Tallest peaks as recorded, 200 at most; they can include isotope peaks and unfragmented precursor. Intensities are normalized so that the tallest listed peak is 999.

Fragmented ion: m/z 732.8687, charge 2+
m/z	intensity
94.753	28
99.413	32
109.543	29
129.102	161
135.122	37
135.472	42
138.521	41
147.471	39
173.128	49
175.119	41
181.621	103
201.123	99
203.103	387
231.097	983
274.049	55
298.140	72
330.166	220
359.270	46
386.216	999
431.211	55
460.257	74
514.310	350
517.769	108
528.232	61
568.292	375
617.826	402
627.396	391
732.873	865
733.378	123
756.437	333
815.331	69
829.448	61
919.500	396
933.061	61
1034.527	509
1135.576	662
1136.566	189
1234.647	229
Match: TEVTDYELKPGGR, 99%
Modified residues: none
Chemical formula: C63H101N17O23
Calculated monoisotopic mass: 1463.7256 Da
Mass error: -1.9 ppm
Explained intensity: 88%
Precursor neutral mass: 1463.723 Da
Stretches of unproven order: T1-E2, P10-G12
Explained peaks:
  173.13 internal-VT-CO
  175.12 y1
  201.12 internal-VT
  203.10 a2
  231.10 b2
  330.17 b3
  386.22 y4
  431.21 b4
  460.26 y8++
  514.31 y5
  517.77 y9++
  528.23 b5-H2O
  568.29 y10++
  617.83 y11++
  627.40 y6
  732.87 p++
  733.38 p++ iso1
  756.44 y7
  919.50 y8
  1034.53 y9
  1135.58 y10
  1234.65 y11

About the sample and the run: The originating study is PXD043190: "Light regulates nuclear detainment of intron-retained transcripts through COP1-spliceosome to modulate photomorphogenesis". Derived from Arabidopsis thaliana. Sample details: genotype: DCS3 overexpression (HA tag); treatment: immunoprecipitation bait DCS3 (HA tag). Peptides were generated by digestion with trypsin. Instrument and fragmentation method: Orbitrap Fusion, HCD.